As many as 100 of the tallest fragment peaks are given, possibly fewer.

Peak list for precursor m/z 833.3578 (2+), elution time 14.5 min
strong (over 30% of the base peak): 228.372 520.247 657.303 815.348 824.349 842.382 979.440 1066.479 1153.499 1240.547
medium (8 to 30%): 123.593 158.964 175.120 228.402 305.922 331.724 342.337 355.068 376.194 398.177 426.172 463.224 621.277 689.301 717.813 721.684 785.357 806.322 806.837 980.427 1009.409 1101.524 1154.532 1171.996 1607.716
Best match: SGSGHSSSHGQHGSGSGR
Conf.: firm, 99%
Could also be: none close
Formula: C62H96N28O27; Calculated monoisotopic mass: 1664.7000 Da; Share of listed intensity explained: 62%; Backbone bonds with an ion: 13 of 17; Species: Homo sapiens; Neutral mass: 1664.701 Da; Specificity: one end was not made by the enzyme; Order taken from the database: S1-S3, G15-G17
Labelled peaks:
y1: 175.120
y4: 376.194
a5: 398.177
b5: 426.172
y5: 463.224
y6: 520.247
y7: 657.303
y14^2: 689.301
y15^2: 717.813
y8: 785.357
b9-H2O: 806.322
precursor-H2O^2: 824.349
y9: 842.382
y10: 979.440
b11: 1009.409
y11: 1066.479
y12: 1153.499
y13: 1240.547

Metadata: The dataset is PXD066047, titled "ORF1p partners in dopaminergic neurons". The study covers Homo sapiens and Mus musculus. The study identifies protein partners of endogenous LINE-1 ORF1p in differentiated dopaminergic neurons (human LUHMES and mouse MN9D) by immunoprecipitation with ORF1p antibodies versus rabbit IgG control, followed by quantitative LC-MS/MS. Conditions of this sample: material: differentiated dopaminergic neurons. Digestion protease: trypsin. How were the spectra acquired? On Orbitrap Exploris 480, using HCD.